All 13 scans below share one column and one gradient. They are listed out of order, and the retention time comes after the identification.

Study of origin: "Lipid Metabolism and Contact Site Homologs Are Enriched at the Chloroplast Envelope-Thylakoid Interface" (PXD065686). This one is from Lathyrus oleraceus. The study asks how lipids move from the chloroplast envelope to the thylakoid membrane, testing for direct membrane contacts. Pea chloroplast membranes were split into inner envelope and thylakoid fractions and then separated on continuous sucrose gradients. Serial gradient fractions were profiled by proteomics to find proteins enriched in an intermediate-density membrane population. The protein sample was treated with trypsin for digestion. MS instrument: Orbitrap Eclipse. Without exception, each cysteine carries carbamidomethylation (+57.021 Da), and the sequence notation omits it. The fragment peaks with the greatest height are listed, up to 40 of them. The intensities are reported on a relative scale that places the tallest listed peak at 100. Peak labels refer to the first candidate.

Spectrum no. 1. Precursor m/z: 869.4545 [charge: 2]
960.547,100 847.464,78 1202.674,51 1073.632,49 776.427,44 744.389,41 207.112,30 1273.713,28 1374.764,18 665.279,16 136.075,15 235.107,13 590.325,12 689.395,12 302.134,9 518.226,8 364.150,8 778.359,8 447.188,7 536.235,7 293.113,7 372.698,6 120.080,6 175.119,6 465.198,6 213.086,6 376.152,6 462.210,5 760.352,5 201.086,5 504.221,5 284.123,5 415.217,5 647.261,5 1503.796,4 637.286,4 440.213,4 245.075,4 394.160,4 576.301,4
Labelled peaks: 136.075 imm. Y | 175.119 y1 | 201.086 internal AE | 207.112 a2 | 235.107 b2 | 284.123 internal ETA-H2O | 293.113 internal YE | 302.134 internal ETA | 364.150 b3 | 376.152 internal YET-H2O | 394.160 internal YET | 415.217 internal TAEI | 447.188 b4-H2O | 465.198 b4 | 518.226 b5-H2O | 536.235 b5 | 590.325 y5 | 637.286 a6 | 647.261 b6-H2O | 665.279 b6 | 689.395 y6 | 760.352 b7-H2O | 776.427 y7 | 778.359 b7 | 847.464 y8 | 960.547 y9 | 1073.632 y10 | 1202.674 y11 | 1273.713 y12 | 1374.764 y13 | 1503.796 y14
Likeliest peptide: AYETAEIIASVNSITR
Confidence: 99%
Recorded at 86.1 min

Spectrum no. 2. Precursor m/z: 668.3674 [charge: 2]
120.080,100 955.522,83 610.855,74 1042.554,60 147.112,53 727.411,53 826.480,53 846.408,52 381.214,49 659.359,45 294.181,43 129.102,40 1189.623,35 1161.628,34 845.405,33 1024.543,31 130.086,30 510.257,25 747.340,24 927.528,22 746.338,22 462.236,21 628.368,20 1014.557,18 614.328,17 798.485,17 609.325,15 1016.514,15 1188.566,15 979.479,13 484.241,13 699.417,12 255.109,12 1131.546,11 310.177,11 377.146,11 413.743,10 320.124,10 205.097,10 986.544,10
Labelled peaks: 120.080 imm. F | 129.102 y1-H2O | 130.086 y1-NH3 | 147.112 y1 | 255.109 b2-NH3 | 294.181 y2 | 381.214 y3 | 413.743 b7++ | 510.257 y4 | 609.325 y5 | 610.855 y10++ | 614.328 b5 | 659.359 prec-H2O++ | 699.417 a6 | 727.411 b6 | 798.485 a7 | 826.480 b7 | 927.528 a8 | 955.522 b8 | 1014.557 a9 | 1024.543 b9-H2O | 1042.554 b9 | 1161.628 a10 | 1189.623 b10
Likeliest peptide: DRLQTIVESFK
Confidence: 99%
Likely interfering peptide: FGDGIVFDSSYK, charge 2, m/z 667.82; its peaks: 205.097 b2 | 310.177 y2 | 320.124 b3 | 377.146 b4 | 484.241 y4 | 746.338 y6 | 845.405 y7
Recorded at 70.4 min

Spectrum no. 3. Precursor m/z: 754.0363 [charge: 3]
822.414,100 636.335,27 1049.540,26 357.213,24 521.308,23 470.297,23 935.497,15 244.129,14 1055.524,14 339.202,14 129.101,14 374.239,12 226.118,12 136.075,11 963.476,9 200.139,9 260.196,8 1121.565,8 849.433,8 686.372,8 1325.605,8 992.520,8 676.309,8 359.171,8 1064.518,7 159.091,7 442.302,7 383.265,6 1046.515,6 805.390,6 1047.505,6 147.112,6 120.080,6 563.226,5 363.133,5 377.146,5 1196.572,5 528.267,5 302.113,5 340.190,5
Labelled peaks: 120.080 imm. F | 129.101 y1-H2O | 136.075 imm. Y | 147.112 y1 | 159.091 imm. W | 226.118 b2-H2O | 244.129 b2 | 260.196 y2 | 302.113 internal WD | 339.202 b3-H2O | 340.190 b3-NH3 | 357.213 b3 | 363.133 internal NTM(ox) | 374.239 y3 | 377.146 internal DFN | 442.302 a4 | 470.297 b4 | 521.308 y4 | 563.226 internal WDFN | 636.335 y5 | 686.372 b6 | 805.390 y6-NH3 | 822.414 y6 | 849.433 b7 | 935.497 y7 | 963.476 b8 | 1046.515 b9-H2O | 1047.505 b9-NH3 | 1049.540 y8 | 1064.518 b9 | 1196.572 y9 | 1325.605 b11
Likeliest peptide: DKLISEYNTM(ox)NIWDFNLK
Confidence: 99%
Recorded at 91.2 min

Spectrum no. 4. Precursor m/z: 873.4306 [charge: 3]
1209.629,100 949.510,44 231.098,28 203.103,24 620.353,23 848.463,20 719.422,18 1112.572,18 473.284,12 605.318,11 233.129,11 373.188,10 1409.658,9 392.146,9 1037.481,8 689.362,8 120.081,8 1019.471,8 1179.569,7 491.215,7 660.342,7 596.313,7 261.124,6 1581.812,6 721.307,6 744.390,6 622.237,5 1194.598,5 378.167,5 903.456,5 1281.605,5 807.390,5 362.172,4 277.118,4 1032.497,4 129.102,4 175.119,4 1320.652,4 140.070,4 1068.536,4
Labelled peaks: 120.081 imm. F | 175.119 y1 | 203.103 a2 | 231.098 b2 | 233.129 internal PY-CO | 261.124 internal PY | 277.118 internal EF | 362.172 internal PYT | 373.188 internal PFQ | 378.167 b3 | 392.146 internal FED | 473.284 y4 | 491.215 internal FEDV | 596.313 y10-H2O++ | 605.318 y10++ | 620.353 y5 | 622.237 b5 | 660.342 y11-H2O++ | 719.422 y6 | 721.307 b6 | 848.463 y7 | 949.510 y8 | 1019.471 b9-H2O | 1037.481 b9 | 1112.572 y9 | 1194.598 y20++ | 1209.629 y10 | 1281.605 b11 | 1320.652 y11-NH3 | 1409.658 b12 | 1581.812 y13
Likeliest peptide: TEFEDVKSTPFQPYTEVFGLQR
Confidence: 99%
Recorded at 91.0 min

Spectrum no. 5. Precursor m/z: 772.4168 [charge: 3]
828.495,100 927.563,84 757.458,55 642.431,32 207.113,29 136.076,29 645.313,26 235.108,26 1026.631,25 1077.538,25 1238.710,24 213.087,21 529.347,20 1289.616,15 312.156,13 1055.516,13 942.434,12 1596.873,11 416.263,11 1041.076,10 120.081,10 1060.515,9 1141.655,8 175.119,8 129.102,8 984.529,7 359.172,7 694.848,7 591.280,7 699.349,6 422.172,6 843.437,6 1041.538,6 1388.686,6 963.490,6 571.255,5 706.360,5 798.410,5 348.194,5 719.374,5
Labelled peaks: 120.081 imm. F | 136.076 imm. Y | 175.119 y1 | 207.113 a2 | 213.087 internal PD | 235.108 b2 | 312.156 internal PDV | 348.194 b3 | 359.172 internal PFN | 416.263 y3 | 529.347 y4 | 571.255 internal PFNPD | 591.280 b5 | 642.431 y5 | 645.313 b11++ | 694.848 b12++ | 719.374 b6 | 757.458 y6 | 798.410 b7-H2O | 828.495 y7 | 927.563 y8 | 963.490 b8 | 984.529 y17++ | 1026.631 y9 | 1041.076 y18++ | 1060.515 b9-NH3 | 1077.538 b9 | 1141.655 y10 | 1238.710 y11 | 1289.616 b11 | 1388.686 b12 | 1596.873 y14
Likeliest peptide: YALNEKPFNPDVVADLIQLR
Confidence: 99%
Recorded at 105.1 min

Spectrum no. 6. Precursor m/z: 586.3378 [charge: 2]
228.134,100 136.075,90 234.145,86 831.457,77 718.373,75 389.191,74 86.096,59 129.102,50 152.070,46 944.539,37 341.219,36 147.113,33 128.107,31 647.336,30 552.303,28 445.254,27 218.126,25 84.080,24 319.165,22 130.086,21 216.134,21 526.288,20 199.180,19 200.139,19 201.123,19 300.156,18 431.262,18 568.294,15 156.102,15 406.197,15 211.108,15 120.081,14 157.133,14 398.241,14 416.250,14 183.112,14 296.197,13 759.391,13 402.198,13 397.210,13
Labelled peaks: 84.080 imm. K-NH3 | 86.096 imm. L/I | 129.102 y1-H2O | 130.086 y1-NH3 | 147.113 y1 | 200.139 a2 | 211.108 b2-NH3 | 228.134 b2 | 341.219 b3 | 431.262 y4 | 647.336 y6 | 718.373 y7 | 831.457 y8 | 944.539 y9
Likeliest peptide: INILASEGVQK
Confidence: 99%
Recorded at 49.2 min

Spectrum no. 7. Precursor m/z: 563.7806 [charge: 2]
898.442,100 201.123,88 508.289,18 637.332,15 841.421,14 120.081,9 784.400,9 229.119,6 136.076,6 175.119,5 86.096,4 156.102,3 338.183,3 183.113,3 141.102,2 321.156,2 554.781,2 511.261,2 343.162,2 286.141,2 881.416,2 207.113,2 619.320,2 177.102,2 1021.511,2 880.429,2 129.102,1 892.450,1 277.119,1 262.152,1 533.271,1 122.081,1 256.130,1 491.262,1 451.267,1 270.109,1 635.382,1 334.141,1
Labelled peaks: 86.096 imm. L/I | 120.081 imm. F | 136.076 imm. Y | 175.119 y1 | 201.123 a2 | 229.119 b2 | 277.119 internal FE | 286.141 b3 | 321.156 y2-NH3 | 334.141 internal GFE | 338.183 y2 | 343.162 b4 | 451.267 y3 | 491.262 y4-NH3 | 508.289 y4 | 554.781 prec-H2O++ | 619.320 y5-H2O | 637.332 y5 | 784.400 y6 | 841.421 y7 | 880.429 y8-H2O | 881.416 y8-NH3 | 898.442 y8
Likeliest peptide: DIGGFEGLYR
Confidence: 99%
Recorded at 72.9 min

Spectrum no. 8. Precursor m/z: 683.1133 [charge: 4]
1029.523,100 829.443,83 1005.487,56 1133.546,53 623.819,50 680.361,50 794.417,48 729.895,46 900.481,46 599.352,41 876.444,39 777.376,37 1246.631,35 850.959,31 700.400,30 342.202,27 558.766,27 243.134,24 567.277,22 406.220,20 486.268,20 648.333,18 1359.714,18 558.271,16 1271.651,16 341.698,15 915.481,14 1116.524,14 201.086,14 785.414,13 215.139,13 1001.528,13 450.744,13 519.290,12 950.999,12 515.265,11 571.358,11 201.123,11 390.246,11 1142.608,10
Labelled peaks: 201.086 internal EA | 201.123 internal SL | 215.139 internal LT | 243.134 internal LE | 341.698 b6-H2O++ | 342.202 internal LEV | 390.246 y3 | 406.220 b7-H2O++ | 450.744 b8++ | 486.268 b4 | 515.265 b9++ | 519.290 y4 | 558.271 y9-H2O++ | 558.766 y9-NH3++ | 567.277 y9++ | 571.358 a5 | 599.352 b5 | 623.819 y10++ | 648.333 y5 | 680.361 y11++ | 700.400 b6 | 729.895 y12++ | 777.376 y6 | 785.414 y13-H2O++ | 794.417 y13++ | 829.443 b7 | 850.959 y14++ | 876.444 y7 | 900.481 b8 | 915.481 y15++ | 950.999 y16++ | 1001.528 a9 | 1005.487 y8 | 1029.523 b9 | 1116.524 y9-NH3 | 1133.546 y9 | 1142.608 b10 | 1246.631 y10 | 1271.651 b11 | 1359.714 y11
Likeliest peptide: RLESLTEAELEVLLQEVEEEKSR
Confidence: 99%
Recorded at 101.2 min

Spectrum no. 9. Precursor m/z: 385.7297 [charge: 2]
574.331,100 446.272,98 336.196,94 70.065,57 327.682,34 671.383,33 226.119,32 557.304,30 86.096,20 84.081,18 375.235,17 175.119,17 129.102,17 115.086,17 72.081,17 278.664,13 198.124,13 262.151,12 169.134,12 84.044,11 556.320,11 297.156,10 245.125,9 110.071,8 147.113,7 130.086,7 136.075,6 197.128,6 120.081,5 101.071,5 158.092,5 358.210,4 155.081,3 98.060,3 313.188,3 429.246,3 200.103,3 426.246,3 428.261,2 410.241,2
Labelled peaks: 70.065 imm. P | 72.081 imm. V | 84.044 imm. Q-NH3 | 86.096 imm. L/I | 101.071 imm. Q | 158.092 y1-NH3 | 169.134 a2 | 175.119 y1 | 197.128 b2 | 198.124 internal PQ-CO | 200.103 internal QA | 226.119 internal PQ | 245.125 y2-NH3 | 262.151 y2 | 278.664 y5-H2O++ | 297.156 internal PQA | 313.188 internal QAL | 327.682 y6-NH3++ | 336.196 y6++ | 358.210 y3-NH3 | 375.235 y3 | 410.241 internal PQAL | 428.261 y4-H2O | 429.246 y4-NH3 | 446.272 y4 | 556.320 y5-H2O | 557.304 y5-NH3 | 574.331 y5 | 671.383 y6
Likeliest peptide: VPQALSR
Confidence: 99%
Recorded at 16.6 min

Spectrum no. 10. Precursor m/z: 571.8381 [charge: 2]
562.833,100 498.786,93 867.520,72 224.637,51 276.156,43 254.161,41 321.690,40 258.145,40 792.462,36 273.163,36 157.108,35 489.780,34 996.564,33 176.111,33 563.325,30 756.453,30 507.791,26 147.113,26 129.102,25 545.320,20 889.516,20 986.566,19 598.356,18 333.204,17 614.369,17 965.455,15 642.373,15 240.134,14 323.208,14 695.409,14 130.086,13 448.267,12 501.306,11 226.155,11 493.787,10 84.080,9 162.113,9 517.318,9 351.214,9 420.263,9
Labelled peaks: 84.080 imm. K-NH3 | 129.102 y1-H2O | 130.086 y1-NH3 | 147.113 y1 | 226.155 internal PK | 254.161 b2 | 258.145 y2-H2O | 273.163 b5++ | 276.156 y2 | 321.690 b6++ | 323.208 internal PPK | 333.204 b3-H2O | 351.214 b3 | 420.263 internal PPPK | 448.267 b4 | 489.780 b9-H2O++ | 493.787 y9++ | 498.786 b9++ | 501.306 y4 | 517.318 internal PPPPK | 545.320 b5 | 562.833 prec-H2O++ | 563.325 prec-NH3++ | 598.356 y5 | 614.369 internal PPPPPK | 642.373 b6 | 695.409 y6 | 792.462 y7 | 867.520 b8 | 889.516 y8 | 986.566 y9 | 996.564 b9
Likeliest peptide: RPPPPPPKEK
Confidence: 99%
Recorded at 11.3 min

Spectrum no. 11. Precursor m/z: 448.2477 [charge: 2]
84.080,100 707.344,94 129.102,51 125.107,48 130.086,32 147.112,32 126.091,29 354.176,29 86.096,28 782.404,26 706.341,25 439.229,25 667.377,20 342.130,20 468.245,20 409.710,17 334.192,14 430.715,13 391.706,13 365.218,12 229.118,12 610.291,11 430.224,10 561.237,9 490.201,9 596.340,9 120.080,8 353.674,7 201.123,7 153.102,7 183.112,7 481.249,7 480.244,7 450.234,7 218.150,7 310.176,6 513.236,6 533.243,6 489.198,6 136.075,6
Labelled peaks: 84.080 imm. K-NH3 | 86.096 imm. L/I | 129.102 y1-H2O | 130.086 y1-NH3 | 136.075 imm. Y | 147.112 y1 | 201.123 a2 | 229.118 b2 | 310.176 y2 | 334.192 y6++ | 391.706 y7++ | 450.234 y4-H2O | 468.245 y4 | 596.340 y5 | 667.377 y6 | 782.404 y7
Likeliest peptide: LDAKGTYK
Confidence: 99%
Recorded at 12.5 min

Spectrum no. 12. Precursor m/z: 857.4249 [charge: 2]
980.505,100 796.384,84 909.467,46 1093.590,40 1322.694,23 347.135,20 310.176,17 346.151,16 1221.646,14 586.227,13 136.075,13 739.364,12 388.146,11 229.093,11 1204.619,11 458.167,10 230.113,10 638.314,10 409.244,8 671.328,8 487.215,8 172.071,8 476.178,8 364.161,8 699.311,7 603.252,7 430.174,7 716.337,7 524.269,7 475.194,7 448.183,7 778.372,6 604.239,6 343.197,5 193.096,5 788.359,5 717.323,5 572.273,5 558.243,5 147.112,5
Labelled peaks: 136.075 imm. Y | 147.112 y1 | 172.071 b2 | 229.093 b3 | 230.113 internal TQ | 310.176 y2 | 343.197 internal TQI | 388.146 internal GTND | 409.244 y3 | 475.194 b5-H2O | 476.178 b5-NH3 | 524.269 y4 | 603.252 b6-H2O | 604.239 b6-NH3 | 638.314 y5 | 716.337 b7-H2O | 717.323 b7-NH3 | 739.364 y6 | 778.372 y7-H2O | 788.359 b8-NH3 | 796.384 y7 | 909.467 y8 | 980.505 y9 | 1093.590 y10 | 1204.619 y11-NH3 | 1221.646 y11 | 1322.694 y12
Likeliest peptide: GNGYTQIAIGTNDVYK
Confidence: 99%
Recorded at 62.8 min

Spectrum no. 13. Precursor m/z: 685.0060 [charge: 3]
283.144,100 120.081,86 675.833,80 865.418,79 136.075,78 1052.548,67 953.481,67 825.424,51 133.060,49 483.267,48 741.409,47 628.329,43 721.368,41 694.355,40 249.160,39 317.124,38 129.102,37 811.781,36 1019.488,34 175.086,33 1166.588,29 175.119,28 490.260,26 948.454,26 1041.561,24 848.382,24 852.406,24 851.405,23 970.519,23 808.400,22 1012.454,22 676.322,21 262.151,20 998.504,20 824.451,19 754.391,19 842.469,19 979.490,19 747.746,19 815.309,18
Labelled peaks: 120.081 imm. F | 175.119 y1 | 262.151 y2 | 283.144 b3-H2O | 490.260 y4 | 628.329 b6 | 694.355 y6 | 741.409 b7 | 808.400 y7 | 824.451 b8-H2O | 825.424 b8-NH3 | 842.469 b8 | 848.382 y8-NH3 | 865.418 y8 | 948.454 y9-CH4SO | 953.481 b9-NH3 | 970.519 b9 | 1012.454 y9 | 1019.488 y10-CH4SO | 1041.561 b10
Likeliest peptide: KGDVVEITQAM(ox)GNGFDISR
Confidence: 99%
Recorded at 62.0 min